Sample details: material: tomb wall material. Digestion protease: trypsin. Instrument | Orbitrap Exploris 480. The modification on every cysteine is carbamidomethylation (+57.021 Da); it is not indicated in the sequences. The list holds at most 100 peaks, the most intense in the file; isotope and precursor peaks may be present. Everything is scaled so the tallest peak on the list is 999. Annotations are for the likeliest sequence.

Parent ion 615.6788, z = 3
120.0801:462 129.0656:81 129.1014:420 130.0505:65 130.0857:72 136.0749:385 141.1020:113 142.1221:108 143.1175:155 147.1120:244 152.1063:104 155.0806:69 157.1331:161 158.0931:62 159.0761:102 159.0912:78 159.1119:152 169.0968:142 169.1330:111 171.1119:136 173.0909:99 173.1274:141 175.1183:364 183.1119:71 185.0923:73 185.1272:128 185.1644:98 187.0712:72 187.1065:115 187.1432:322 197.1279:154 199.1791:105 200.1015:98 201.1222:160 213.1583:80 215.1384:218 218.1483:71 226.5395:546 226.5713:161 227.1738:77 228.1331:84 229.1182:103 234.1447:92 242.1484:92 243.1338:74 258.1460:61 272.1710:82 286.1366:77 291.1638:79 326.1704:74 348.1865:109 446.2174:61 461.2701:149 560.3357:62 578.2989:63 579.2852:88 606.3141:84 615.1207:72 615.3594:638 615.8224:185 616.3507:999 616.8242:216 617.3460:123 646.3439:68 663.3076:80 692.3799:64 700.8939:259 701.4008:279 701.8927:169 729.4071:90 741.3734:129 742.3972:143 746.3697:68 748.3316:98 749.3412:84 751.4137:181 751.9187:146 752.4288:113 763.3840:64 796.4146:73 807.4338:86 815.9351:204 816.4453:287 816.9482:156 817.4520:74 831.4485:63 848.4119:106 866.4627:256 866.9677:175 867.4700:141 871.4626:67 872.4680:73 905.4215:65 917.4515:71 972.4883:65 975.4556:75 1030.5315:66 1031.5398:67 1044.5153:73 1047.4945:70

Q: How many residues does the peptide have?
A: 17 residues.

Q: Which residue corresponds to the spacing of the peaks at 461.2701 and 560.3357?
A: The spacing comes out at 99.0656. That corresponds to valine (V), residue mass 99.0684.

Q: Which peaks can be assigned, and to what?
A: 129.1014: y1-H2O, 130.0857: y1-NH3, 136.0749: Y immonium, 147.1120: y1, 187.1432: a2, 197.1279: b2-H2O, 215.1384: b2, 228.1331: internal LGG, 234.1447: y2, 291.1638: y3, 326.1704: b3-H2O, 348.1865: y4, 461.2701: y5, 560.3357: y6, 692.3799: y13-NH3++, 700.8939: y13++, 701.4008: y13++ isotope, 751.4137: y14++, 751.9187: y14++ isotope, 807.4338: y15-NH3++, 815.9351: y15++, 866.4627: y16++, 866.9677: y16++ isotope, 867.4700: y16++ 2nd isotope

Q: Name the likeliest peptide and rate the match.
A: LTETPERPYVVVLGGSK 90%